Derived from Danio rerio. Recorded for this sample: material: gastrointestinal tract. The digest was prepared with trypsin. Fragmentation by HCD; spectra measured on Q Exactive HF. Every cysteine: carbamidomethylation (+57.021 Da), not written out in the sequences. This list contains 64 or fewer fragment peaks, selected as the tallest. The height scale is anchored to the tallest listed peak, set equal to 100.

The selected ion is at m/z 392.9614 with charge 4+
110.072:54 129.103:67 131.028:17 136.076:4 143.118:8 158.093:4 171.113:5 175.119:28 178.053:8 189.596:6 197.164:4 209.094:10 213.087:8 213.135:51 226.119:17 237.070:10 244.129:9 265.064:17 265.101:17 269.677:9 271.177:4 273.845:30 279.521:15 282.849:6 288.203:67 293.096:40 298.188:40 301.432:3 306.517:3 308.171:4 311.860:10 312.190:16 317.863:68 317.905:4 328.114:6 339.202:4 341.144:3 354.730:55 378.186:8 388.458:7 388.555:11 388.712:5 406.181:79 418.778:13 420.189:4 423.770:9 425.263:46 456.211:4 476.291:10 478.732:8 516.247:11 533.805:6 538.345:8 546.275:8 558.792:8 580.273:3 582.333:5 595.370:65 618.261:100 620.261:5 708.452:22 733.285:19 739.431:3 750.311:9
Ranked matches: none found
Neutral mass: 1567.816 Da